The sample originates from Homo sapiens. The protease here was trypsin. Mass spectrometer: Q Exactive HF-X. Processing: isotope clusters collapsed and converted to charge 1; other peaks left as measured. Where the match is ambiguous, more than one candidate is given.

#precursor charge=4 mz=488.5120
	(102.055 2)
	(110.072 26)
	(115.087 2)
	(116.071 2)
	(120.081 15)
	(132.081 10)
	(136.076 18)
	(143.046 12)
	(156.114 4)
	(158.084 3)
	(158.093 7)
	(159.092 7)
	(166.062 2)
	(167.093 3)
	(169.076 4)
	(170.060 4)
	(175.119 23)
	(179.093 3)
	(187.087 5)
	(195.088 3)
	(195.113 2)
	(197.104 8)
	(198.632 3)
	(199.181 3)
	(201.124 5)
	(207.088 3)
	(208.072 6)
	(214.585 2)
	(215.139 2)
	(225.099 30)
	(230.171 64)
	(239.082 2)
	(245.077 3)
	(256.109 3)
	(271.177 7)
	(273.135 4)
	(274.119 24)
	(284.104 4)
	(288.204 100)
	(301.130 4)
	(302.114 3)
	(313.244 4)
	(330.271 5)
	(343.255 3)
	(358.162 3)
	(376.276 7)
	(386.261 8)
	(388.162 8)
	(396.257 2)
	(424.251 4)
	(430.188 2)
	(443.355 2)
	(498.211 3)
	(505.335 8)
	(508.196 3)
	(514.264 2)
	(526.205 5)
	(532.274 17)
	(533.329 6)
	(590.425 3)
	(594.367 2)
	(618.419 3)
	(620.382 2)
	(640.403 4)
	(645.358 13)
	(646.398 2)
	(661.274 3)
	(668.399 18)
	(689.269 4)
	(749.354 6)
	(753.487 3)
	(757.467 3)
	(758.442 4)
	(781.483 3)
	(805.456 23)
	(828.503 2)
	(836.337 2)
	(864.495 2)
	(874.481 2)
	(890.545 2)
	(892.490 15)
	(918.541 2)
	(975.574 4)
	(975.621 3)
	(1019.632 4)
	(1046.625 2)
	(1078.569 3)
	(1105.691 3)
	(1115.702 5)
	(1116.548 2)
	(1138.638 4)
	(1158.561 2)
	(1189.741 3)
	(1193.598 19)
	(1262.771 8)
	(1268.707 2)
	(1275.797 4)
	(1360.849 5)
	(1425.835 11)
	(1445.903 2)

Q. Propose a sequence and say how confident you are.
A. DWSHYFK[TMT6plex]IIEDLR
Conf.: 99%

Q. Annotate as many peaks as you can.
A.
175.119 → y1
288.204 → y2
532.274 → y4
645.358 → y5
758.442 → y6
1115.702 → y7
1262.771 → y8
1425.835 → y9
302.114 → b2
526.205 → b4
689.269 → b5
836.337 → b6
1193.598 → b7
158.093 → y1-17
271.177 → y2-17
514.264 → y4-18
284.104 → b2-18
508.196 → b4-18
274.119 → a2
498.211 → a4
661.274 → a5
197.104 → int SH-28
207.088 → int SH-18
225.099 → int SH
245.077 → int ED
273.135 → int HY-28
301.130 → int HY
358.162 → int IED
388.162 → int SHY
505.335 → int FK[TMT6plex]
618.419 → int FK[TMT6plex]I
668.399 → int YFK[TMT6plex]
781.483 → int YFK[TMT6plex]I
805.456 → int HYFK[TMT6plex]
102.055 → E immonium
110.072 → H immonium
120.081 → F immonium
136.076 → Y immonium
159.092 → W immonium
230.171 → tag ion